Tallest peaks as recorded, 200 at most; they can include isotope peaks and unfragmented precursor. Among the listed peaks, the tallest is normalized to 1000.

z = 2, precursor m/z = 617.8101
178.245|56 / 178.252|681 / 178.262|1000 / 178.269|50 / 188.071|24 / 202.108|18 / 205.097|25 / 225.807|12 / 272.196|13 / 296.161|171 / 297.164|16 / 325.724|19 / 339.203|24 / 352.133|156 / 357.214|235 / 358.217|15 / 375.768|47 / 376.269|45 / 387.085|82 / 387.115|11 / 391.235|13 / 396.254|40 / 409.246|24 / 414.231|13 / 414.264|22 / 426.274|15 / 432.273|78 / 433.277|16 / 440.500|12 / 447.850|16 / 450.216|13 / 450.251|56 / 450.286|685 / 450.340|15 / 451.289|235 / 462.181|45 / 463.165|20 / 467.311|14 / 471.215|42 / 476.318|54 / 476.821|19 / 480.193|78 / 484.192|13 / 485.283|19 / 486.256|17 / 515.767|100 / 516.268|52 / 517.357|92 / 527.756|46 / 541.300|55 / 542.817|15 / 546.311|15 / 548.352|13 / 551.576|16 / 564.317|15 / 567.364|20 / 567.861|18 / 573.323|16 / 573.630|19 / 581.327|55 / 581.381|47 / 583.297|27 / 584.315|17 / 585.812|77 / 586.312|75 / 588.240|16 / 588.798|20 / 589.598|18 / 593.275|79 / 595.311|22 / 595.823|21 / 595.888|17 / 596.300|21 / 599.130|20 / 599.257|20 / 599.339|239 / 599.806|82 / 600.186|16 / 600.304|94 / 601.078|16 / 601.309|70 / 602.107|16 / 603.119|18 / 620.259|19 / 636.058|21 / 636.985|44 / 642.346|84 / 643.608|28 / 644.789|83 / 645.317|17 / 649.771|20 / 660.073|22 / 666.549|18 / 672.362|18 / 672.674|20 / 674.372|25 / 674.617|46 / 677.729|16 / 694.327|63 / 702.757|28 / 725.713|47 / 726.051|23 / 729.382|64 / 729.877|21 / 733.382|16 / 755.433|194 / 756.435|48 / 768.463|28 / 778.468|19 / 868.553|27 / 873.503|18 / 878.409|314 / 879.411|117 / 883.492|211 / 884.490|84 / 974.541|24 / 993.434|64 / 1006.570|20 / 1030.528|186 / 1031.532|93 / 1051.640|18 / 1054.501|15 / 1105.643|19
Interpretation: KIDPSTLQM(ox)W (99%)
Modifications: oxidation on M9
Formula: C55H87N13O17S
Precursor error: -0.6 ppm
Matched intensity: 31%
Cleavages seen: 7 of 9
Protein: UDP-N-acetylglucosamine--peptide N-acetylglucosaminyltransferase 110 kDa subunit (OGT, O15294)
Residues: 852-861
Organism: Homo sapiens
Precursor neutral mass: 1233.606 Da
Residues whose order the peaks leave open: K1-I2, P4-S5
Matched peaks: y1+ 205.097; y2+ 352.133; y3+ 480.193; y4+ 593.275; y5+ 694.327; y7+ 878.409; y8+ 993.434; b3+ 357.214; b5+ 541.300; b6+ 642.346; b7+ 755.433; b8+ 883.492; b9+ 1030.528; b9++ 515.767; y3-H2O+ 462.181; y3-NH3+ 463.165; b3-H2O+ 339.203; parent-CH4SO++ 585.812; b3+ isotope 358.217; b9++ isotope 516.268; parent-CH4SO++ isotope 586.312; b7+ isotope 756.435; y7+ isotope 879.411; b8+ isotope 884.490; b9+ isotope 1031.532

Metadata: The sample under study is from Homo sapiens. Conditions of this sample: material: brain tumor tissue; clinical group: medulloblastoma; extract: HLA class I immunoprecipitation (W6/32). There was no protease digestion in this experiment. The instrument in this experiment was Orbitrap Fusion Lumos; ions were fragmented by CID.